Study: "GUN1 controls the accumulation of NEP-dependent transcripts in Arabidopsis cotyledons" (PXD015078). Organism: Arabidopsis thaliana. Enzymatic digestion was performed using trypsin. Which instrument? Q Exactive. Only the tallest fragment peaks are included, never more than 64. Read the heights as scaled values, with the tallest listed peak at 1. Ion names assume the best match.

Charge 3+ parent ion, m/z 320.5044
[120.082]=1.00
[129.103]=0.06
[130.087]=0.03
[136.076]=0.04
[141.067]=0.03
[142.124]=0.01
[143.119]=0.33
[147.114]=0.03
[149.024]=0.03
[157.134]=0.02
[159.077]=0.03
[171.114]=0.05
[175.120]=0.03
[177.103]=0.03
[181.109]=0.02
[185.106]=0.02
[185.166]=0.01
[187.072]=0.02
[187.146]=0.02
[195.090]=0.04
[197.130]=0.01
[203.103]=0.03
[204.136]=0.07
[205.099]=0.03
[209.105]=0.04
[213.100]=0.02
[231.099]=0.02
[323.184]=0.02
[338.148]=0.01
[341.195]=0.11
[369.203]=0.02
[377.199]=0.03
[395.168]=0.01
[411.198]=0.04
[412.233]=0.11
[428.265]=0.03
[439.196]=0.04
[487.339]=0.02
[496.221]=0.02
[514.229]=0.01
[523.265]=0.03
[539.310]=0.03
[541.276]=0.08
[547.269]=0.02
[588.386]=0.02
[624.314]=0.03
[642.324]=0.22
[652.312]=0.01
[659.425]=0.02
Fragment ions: imm(F) (120.08), y1-18 (129.10), y1-17 (130.09), internal GL-28 (143.12), y1 (147.11), internal GL (171.11), a2 (177.10), internal AH-28 (181.11), internal HG (195.09), internal TE-28 (203.10), y2 (204.14), b2 (205.10), internal AH (209.11), internal TE (231.10), y3-18 (323.18), internal EAH (338.15), y3 (341.20), y7-18^2 (369.20), internal EAHG (395.17), y4 (412.23), internal TEAH (439.20), y5-18 (523.27), y5 (541.28), y6-18 (624.31), y6 (642.32)
Peptide matches:
1) FGLTEAHGK (very strong)
PTMs: none
Measured neutral mass: 958.491 Da
Residues whose order the peaks leave open: F1-G2